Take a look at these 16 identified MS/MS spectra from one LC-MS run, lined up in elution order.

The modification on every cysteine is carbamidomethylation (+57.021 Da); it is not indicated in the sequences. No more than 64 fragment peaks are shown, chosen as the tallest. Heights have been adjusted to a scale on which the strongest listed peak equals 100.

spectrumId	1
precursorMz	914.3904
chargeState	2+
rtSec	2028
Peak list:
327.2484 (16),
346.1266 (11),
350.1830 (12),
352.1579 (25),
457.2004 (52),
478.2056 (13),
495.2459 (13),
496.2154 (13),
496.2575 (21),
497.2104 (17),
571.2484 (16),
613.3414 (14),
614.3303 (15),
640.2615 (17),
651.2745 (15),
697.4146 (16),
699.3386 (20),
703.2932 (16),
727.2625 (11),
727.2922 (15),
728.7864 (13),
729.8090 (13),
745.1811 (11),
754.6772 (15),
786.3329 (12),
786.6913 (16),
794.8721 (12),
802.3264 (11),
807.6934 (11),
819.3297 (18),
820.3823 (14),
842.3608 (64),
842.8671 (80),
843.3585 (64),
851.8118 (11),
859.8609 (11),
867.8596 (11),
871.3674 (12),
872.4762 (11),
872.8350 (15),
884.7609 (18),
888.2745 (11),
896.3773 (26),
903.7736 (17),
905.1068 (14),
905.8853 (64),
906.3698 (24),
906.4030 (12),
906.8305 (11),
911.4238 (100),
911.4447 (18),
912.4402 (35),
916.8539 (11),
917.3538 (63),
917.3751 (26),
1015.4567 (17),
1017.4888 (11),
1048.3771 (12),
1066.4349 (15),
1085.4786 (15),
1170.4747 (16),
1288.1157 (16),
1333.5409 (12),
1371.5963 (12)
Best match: SGPGASGGSSGDPDGFFNSK
Confidence: good
Fragment matches: 911.4238 y8; 842.8671 y18++ isotope; 905.8853 prec-NH3++; 842.3608 y18++; 917.3538 b12; 457.2004 b6; 352.1579 b5-H2O; 699.3386 y6; 640.2615 b9-H2O; 571.2484 b8; 1066.4349 y10-NH3; 727.2922 b10-H2O; 496.2154 b7-H2O; 729.8090 y15++; 1333.5409 b16; 1371.5963 y14; 802.3264 b11

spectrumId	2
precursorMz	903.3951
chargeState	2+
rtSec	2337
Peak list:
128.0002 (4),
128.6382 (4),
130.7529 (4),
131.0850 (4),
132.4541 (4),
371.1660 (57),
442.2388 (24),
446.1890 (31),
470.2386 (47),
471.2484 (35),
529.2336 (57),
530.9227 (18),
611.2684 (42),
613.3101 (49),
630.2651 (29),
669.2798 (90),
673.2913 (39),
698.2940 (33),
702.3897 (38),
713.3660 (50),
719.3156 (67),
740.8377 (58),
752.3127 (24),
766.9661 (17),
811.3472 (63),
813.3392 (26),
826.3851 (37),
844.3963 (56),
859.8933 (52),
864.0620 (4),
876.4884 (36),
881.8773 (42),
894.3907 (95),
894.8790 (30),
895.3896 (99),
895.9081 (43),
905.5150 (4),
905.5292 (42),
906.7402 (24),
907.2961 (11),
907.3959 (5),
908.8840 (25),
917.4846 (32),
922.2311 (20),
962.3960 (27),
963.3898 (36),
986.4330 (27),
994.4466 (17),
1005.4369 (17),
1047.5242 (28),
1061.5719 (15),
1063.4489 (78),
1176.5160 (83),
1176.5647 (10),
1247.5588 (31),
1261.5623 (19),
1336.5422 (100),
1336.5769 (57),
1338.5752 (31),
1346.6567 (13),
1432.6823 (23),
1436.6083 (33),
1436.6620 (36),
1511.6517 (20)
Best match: SPWVCLTCSSVHCGR
Confidence: firm
Fragment matches: 1336.5422 y11; 894.3907 prec-H2O++; 1176.5160 y10; 1063.4489 y9; 811.3472 y13++; 371.1660 b3; 529.2336 y4; 844.3963 b7; 859.8933 y14++; 470.2386 b4; 611.2684 y5-NH3; 826.3851 b7-H2O; 698.2940 y6-NH3; 894.8790 prec-NH3++; 630.2651 b5; 986.4330 b8-H2O; 962.3960 y8; 442.2388 a4

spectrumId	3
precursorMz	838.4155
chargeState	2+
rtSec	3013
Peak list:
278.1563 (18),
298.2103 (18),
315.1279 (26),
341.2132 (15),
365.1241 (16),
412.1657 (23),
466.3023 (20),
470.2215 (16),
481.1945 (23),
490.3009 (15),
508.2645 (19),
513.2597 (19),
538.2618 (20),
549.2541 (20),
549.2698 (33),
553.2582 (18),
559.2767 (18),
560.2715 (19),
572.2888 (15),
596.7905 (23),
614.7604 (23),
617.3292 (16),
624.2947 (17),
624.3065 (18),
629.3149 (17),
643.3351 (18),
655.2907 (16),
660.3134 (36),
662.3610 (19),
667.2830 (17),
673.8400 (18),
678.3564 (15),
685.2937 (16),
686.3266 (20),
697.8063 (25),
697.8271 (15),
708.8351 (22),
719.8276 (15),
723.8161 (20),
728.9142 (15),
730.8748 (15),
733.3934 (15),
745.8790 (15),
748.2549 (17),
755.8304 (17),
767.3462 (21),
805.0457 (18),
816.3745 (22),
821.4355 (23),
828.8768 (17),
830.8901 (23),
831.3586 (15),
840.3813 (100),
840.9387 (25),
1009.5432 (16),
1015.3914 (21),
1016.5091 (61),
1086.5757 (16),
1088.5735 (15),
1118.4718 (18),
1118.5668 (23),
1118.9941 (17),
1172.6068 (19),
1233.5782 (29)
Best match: ATASLDTPEGAIMGDVK
Confidence: good
Fragment matches: 1016.5091 y10; 660.3134 b7; 549.2698 y5; 662.3610 y6; 559.2767 b6; 733.3934 y7

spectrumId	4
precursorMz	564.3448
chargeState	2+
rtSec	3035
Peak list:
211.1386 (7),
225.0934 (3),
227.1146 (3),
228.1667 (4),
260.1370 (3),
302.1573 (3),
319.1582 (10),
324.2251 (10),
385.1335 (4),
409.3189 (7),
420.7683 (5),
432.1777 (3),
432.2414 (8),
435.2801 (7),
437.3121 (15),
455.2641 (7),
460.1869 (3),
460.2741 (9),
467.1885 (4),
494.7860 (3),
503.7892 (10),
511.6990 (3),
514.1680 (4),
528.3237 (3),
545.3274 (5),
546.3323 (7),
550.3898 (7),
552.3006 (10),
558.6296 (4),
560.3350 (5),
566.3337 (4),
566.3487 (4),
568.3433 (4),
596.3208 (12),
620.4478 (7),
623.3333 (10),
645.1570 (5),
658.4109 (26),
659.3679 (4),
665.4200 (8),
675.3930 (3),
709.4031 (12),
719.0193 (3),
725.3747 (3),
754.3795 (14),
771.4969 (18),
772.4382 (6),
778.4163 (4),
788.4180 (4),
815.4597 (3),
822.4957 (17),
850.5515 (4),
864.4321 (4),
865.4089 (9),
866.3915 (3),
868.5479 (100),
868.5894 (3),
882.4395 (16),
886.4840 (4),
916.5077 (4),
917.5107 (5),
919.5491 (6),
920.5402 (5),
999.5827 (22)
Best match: KMPLLLIDGK
Confidence: firm
Fragment matches: 868.5479 y8; 658.4109 y6; 999.5827 y9; 771.4969 y7; 437.3121 int. PLLL; 319.1582 y3; 324.2251 int. PLL; 432.2414 y4; 665.4200 int. PLLLID; 455.2641 int. MPLL; 545.3274 y5; 566.3337 b5-NH3; 850.5515 y8-H2O

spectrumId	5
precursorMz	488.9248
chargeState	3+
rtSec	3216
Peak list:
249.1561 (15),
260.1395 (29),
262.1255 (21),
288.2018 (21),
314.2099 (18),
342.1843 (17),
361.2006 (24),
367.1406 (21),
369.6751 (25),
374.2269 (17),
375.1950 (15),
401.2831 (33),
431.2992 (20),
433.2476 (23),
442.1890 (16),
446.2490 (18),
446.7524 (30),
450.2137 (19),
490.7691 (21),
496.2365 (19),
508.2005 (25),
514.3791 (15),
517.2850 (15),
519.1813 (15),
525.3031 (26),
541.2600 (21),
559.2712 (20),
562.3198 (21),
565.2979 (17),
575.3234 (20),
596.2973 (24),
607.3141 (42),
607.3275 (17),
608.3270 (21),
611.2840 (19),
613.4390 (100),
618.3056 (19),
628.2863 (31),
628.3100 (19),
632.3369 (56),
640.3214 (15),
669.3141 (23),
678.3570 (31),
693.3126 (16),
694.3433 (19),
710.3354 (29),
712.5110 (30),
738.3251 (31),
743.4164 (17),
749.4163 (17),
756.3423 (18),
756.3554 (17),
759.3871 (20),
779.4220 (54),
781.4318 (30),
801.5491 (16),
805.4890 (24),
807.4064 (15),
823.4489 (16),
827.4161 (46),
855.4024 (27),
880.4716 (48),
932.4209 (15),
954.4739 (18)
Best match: KEDVSSIVMSTLR
Confidence: good
Fragment matches: 628.2863 b6-H2O; 541.2600 b5-H2O; 288.2018 y2; 759.3871 b7; 559.2712 b5; 607.3275 y5

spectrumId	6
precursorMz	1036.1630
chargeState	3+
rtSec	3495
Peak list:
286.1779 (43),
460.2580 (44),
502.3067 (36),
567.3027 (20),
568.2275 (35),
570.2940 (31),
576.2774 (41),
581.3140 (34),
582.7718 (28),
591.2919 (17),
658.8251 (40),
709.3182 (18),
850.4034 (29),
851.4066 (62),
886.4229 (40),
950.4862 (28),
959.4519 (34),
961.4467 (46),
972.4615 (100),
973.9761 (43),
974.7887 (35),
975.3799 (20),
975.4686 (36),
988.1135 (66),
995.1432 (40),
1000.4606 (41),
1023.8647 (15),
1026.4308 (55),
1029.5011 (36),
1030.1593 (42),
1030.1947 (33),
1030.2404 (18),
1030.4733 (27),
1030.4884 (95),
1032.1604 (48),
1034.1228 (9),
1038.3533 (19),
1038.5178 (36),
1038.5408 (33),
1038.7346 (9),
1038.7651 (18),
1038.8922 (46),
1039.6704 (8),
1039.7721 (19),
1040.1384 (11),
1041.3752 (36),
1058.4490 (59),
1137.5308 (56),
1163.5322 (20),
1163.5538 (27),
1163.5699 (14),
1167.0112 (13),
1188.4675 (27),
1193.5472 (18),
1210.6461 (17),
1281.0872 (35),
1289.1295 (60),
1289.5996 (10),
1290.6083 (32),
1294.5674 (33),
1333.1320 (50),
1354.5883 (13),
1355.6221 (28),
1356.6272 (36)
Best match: LATLMSTEEGRPHFELMPGNSVYHFDK
Confidence: good
Fragment matches: 972.4615 b17++; 1030.4884 prec-NH3+++; 286.1779 b3; 1030.1593 prec-H2O+++; 1281.0872 b23++; 959.4519 y16++; 1294.5674 y11; 850.4034 b15++; 1163.5538 y10; 709.3182 y5; 1354.5883 y23++

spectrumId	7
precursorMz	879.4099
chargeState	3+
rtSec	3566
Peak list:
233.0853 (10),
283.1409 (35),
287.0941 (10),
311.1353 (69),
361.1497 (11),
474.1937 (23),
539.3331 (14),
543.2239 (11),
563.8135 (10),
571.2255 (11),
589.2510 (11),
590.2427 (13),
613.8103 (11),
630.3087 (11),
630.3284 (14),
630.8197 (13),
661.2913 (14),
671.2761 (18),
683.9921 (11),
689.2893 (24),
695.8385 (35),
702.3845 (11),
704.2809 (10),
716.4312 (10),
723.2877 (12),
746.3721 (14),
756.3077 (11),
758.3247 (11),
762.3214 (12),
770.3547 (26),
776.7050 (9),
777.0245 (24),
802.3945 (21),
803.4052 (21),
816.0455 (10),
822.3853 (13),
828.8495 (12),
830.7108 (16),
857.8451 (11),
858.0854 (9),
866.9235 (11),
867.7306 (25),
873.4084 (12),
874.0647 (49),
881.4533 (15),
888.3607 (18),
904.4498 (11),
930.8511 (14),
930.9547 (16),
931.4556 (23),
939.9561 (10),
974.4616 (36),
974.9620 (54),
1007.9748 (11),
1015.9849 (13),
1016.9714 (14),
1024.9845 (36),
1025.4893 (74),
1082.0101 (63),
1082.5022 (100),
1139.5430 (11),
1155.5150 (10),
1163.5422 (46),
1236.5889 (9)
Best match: FYYNTSEQNVMDYHGAEIVSLR
Confidence: good
Fragment matches: 1082.5022 y19++ isotope; 1025.4893 y18++ isotope; 311.1353 b2; 1082.0101 y19++; 974.9620 y17++ isotope; 1163.5422 y20++; 1024.9845 y18++; 974.4616 y17++; 695.8385 y12++; 283.1409 a2; 689.2893 b5; 931.4556 y16++ isotope; 474.1937 b3; 802.3945 y14++; 888.3607 b14-NH3++; 671.2761 b5-H2O; 930.9547 y16++; 661.2913 a5; 630.3284 y11++; 1015.9849 y18-H2O++; 873.4084 prec-H2O+++; 758.3247 b6-H2O; 571.2255 b4-NH3; 563.8135 y10-H2O++; 716.4312 y6

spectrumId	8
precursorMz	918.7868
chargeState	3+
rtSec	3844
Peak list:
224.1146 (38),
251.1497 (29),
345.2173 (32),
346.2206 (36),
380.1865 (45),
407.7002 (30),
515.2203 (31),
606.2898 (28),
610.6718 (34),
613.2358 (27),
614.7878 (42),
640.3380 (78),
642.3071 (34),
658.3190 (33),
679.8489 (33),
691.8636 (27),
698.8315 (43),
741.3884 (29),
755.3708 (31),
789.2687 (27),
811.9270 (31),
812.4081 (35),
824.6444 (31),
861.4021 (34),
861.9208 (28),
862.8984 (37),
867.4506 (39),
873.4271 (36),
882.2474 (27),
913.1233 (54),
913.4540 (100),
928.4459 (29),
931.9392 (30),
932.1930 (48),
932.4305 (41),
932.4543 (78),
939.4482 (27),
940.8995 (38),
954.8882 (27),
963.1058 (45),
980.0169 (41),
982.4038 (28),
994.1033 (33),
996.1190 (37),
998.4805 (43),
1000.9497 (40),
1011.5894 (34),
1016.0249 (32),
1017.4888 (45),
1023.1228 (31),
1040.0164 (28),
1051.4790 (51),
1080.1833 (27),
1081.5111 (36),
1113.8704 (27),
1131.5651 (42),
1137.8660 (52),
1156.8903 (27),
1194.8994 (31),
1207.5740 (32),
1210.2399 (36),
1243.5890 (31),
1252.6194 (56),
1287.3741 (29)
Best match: HLEIFHTEFQNLLDADKNEDLGR
Confidence: good
Fragment matches: 913.4540 prec-NH3+++ isotope; 640.3380 b5; 1252.6194 y21++; 913.1233 prec-NH3+++; 380.1865 b3; 1017.4888 y9; 698.8315 b11++; 1131.5651 y19++; 614.7878 y11-NH3++; 679.8489 y12++; 811.9270 b13++; 515.2203 int. FHTE; 755.3708 b12++; 1243.5890 y21-H2O++; 407.7002 y7-NH3++; 251.1497 b2; 928.4459 y8-H2O

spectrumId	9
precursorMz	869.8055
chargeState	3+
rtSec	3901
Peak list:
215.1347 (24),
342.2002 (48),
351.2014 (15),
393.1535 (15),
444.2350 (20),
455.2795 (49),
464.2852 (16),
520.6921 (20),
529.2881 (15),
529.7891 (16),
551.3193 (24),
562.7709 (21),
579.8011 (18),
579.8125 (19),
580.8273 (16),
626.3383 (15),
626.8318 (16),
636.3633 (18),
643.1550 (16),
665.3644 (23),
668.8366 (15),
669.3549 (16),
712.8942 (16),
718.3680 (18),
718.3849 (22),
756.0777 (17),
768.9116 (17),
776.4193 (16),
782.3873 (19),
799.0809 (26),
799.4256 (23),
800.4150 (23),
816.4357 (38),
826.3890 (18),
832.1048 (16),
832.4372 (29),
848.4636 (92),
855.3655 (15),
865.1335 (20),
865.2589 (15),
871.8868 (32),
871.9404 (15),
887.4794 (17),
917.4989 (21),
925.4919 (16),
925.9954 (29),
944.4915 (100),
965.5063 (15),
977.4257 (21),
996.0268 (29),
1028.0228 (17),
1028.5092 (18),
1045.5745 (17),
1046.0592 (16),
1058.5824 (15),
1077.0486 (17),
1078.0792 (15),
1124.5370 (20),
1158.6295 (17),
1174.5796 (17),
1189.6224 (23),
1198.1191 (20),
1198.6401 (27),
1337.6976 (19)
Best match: LVEIVGM[+15.9949]HDLGVGITLGAHQSIGFK
Confidence: firm
Fragment matches: 944.4915 y9; 848.4636 y17-NH3++; 455.2795 b4; 342.2002 b3; 816.4357 y7; 832.4372 y24+++ isotope; 925.9954 y18++ isotope; 799.0809 y23+++; 551.3193 y5; 799.4256 y7-NH3; 1189.6224 y23-NH3++; 1198.1191 y23++; 444.2350 y8++; 579.8125 y11++; 636.3633 y12++; 1158.6295 y11; 887.4794 y8; 1077.0486 y21++; 925.4919 y18++; 529.7891 y10++ isotope; 832.1048 y24+++; 464.2852 y4; 351.2014 y3; 529.2881 y10++

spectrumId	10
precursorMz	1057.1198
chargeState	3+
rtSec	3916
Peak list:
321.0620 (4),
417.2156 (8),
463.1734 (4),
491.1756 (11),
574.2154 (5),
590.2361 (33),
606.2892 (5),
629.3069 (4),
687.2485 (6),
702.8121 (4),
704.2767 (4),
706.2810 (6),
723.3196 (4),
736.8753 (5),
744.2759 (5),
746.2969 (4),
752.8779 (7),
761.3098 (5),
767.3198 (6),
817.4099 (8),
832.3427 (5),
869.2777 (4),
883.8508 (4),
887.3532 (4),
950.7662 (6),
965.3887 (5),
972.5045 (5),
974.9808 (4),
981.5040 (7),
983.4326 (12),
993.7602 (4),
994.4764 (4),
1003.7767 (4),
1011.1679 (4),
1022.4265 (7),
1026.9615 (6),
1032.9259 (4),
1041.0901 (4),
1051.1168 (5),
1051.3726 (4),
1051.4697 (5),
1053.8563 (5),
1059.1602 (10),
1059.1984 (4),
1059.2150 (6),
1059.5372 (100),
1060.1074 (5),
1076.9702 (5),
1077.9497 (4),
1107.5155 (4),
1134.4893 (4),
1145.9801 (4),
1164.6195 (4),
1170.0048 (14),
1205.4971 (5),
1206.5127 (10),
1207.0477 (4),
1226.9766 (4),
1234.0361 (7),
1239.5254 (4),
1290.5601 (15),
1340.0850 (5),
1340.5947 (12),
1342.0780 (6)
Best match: CCGLVNGAADWGNNFQHYPELCACLDK
Confidence: good
Fragment matches: 590.2361 b5; 1290.5601 y22++; 1340.5947 y23++ isotope; 983.4326 y16++; 491.1756 b4; 687.2485 b6-NH3; 606.2892 y5; 1051.1168 prec-H2O+++; 744.2759 b7-NH3; 761.3098 b7; 1340.0850 y23++; 832.3427 b8; 1003.7767 y26+++; 1145.9801 b20++; 1032.9259 b18++; 704.2767 b6

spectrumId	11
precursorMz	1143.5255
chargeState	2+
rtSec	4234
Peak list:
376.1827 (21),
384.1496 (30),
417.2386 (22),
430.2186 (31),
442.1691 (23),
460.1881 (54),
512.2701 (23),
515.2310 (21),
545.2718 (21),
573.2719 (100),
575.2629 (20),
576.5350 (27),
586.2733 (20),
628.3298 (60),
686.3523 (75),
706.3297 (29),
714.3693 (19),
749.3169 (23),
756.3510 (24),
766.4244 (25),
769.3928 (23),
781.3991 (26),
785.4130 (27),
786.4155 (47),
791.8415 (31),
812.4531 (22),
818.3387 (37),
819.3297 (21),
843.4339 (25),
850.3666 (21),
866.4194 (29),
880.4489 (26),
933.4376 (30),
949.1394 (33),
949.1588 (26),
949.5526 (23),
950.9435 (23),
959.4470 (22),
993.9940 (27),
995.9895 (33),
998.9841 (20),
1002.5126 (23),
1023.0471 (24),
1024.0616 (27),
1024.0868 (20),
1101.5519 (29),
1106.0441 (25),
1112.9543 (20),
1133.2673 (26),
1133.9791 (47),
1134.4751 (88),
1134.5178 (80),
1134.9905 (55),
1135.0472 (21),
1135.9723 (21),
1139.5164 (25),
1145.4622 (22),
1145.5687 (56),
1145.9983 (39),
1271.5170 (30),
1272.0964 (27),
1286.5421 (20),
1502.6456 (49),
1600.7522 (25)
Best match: CEIGLIVGTGTNACYMEELR
Confidence: good
Fragment matches: 573.2719 b5; 1134.5178 prec-H2O++; 686.3523 b6; 1134.9905 prec-NH3++; 460.1881 b4; 791.8415 y14-H2O++; 933.4376 y17-H2O++; 1101.5519 b11; 785.4130 b7; 442.1691 b4-H2O; 417.2386 y3; 545.2718 a5; 998.9841 y18++; 1286.5421 y10

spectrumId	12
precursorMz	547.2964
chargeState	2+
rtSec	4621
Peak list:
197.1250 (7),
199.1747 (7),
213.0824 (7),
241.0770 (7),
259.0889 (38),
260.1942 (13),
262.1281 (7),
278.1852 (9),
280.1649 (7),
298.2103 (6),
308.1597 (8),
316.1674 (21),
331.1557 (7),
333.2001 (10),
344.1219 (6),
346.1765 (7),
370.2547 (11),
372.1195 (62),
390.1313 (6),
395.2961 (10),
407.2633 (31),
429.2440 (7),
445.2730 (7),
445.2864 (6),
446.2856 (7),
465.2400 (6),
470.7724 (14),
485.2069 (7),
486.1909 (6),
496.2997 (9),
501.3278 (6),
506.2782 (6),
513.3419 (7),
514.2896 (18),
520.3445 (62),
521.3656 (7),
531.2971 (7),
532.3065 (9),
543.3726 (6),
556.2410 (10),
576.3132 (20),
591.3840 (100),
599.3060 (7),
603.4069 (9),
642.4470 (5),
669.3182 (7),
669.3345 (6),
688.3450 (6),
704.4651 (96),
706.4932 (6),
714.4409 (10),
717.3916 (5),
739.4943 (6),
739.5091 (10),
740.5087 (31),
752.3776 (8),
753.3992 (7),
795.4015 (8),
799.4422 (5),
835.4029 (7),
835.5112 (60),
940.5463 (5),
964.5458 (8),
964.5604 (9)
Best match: EEMLALFLK
Confidence: firm
Fragment matches: 591.3840 y5; 704.4651 y6; 372.1195 b3-H2O; 520.3445 y4; 835.5112 y7; 259.0889 b2; 407.2633 y3; 316.1674 int. MLA; 260.1942 y2; 556.2410 b5-H2O; 964.5604 y8; 485.2069 b4-H2O; 298.2103 int. LAL; 390.1313 b3; 669.3345 b6-H2O

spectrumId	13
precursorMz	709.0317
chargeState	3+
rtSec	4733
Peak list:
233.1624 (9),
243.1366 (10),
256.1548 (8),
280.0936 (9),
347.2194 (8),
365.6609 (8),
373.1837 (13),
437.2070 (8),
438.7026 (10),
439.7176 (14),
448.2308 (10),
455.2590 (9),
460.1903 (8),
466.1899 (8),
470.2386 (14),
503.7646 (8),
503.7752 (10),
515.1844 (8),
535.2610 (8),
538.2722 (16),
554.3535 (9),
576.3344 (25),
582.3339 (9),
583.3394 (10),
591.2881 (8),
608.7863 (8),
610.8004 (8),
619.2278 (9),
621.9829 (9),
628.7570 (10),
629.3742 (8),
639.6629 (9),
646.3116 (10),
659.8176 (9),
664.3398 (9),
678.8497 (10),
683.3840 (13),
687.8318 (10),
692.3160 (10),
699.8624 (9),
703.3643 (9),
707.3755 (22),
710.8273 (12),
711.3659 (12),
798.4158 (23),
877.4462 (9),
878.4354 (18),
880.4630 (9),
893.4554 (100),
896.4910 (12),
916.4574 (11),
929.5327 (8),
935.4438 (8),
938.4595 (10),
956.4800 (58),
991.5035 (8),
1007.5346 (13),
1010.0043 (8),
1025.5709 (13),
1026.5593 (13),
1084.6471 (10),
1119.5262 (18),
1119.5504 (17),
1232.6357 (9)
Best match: HLALFTDTGYIWMGTASLK
Confidence: good
Fragment matches: 893.4554 y8; 956.4800 b9; 576.3344 y6; 798.4158 b7; 707.3755 y7; 1119.5504 b10; 683.3840 b6; 938.4595 b9-H2O; 503.7752 y9++; 1232.6357 b11; 664.3398 y12++; 703.3643 prec-NH3+++; 582.3339 b5

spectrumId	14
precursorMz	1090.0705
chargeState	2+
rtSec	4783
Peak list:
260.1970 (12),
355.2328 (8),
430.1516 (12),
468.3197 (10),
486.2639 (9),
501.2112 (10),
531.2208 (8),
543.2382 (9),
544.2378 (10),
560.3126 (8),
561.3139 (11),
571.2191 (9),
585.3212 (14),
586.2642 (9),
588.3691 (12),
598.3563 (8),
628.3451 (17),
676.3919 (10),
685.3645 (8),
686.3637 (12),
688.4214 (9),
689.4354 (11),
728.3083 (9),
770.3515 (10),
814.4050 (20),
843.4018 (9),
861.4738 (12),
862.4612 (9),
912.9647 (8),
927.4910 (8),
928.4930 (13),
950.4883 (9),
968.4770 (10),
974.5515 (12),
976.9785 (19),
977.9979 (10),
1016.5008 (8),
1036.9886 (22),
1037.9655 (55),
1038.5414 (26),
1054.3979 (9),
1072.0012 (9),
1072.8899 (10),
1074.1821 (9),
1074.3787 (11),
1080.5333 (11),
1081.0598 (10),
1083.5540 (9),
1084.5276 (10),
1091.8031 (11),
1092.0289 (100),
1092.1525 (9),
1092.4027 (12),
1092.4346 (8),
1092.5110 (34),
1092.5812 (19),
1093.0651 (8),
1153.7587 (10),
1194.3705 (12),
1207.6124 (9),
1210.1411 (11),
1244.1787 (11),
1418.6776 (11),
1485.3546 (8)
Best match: ILQLCGELYDLDASSLQLK
Confidence: firm
Fragment matches: 814.4050 b7; 976.9785 y17++; 628.3451 b5; 588.3691 y5; 974.5515 y9; 260.1970 y2; 861.4738 y8; 468.3197 b4; 1081.0598 prec-H2O++; 968.4770 y17-NH3++; 927.4910 b8; 685.3645 b6; 355.2328 b3; 912.9647 y16++

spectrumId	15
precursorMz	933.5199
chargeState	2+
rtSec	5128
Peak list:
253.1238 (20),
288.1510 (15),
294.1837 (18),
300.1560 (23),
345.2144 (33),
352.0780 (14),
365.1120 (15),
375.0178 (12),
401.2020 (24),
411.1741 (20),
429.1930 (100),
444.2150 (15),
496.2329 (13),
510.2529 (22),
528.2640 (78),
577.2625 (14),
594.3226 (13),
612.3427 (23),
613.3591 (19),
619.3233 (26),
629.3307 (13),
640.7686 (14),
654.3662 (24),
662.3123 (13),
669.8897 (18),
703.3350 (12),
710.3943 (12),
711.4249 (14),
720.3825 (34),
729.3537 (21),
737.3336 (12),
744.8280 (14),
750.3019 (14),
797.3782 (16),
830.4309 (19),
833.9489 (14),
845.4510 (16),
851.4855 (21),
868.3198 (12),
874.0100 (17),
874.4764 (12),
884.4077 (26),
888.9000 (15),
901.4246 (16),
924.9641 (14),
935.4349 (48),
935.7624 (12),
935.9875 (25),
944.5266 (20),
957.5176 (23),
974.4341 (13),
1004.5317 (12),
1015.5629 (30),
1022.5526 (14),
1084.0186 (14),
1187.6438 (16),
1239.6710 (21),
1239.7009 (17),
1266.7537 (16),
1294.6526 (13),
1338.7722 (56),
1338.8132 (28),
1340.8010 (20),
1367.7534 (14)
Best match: EGLEVPLIAVVQWSTPK
Confidence: good
Fragment matches: 429.1930 b4; 528.2640 b5; 1338.7722 y12; 720.3825 b7-H2O; 345.2144 y3; 1015.5629 y9; 401.2020 a4; 300.1560 b3; 510.2529 b5-H2O; 729.3537 y6-NH3; 851.4855 b8; 944.5266 y8; 669.8897 y12++; 845.4510 y7

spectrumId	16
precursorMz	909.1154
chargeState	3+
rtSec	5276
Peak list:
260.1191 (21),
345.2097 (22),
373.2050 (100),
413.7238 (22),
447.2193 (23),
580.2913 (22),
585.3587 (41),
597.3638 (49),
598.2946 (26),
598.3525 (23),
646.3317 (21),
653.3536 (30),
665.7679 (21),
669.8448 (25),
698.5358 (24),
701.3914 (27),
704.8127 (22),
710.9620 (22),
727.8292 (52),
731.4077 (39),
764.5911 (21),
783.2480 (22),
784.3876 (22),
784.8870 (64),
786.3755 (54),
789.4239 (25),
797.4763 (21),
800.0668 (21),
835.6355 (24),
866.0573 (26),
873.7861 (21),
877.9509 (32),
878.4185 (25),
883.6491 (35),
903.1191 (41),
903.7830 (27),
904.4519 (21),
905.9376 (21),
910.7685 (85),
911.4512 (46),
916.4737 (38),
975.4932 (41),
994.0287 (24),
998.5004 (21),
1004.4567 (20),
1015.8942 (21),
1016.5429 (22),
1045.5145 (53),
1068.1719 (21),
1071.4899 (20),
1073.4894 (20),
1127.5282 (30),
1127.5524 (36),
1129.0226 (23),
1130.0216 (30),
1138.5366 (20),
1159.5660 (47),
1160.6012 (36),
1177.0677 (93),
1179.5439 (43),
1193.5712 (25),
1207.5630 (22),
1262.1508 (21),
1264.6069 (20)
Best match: SEELVAEAHNLCTLLENAIQDTVR
Confidence: good
Fragment matches: 1045.5145 y9; 727.8292 b13++; 903.1191 prec-H2O+++; 975.4932 y17-H2O++; 731.4077 y6; 916.4737 y8; 1193.5712 b11; 784.3876 b14++

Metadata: Sample species: Homo sapiens. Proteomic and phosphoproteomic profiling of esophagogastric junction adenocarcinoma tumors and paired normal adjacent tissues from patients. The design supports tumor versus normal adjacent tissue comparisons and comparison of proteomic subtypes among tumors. Recorded for this sample: material: esophagogastric junction tissue. Protein digestion was performed with trypsin. Data were collected on autoflex.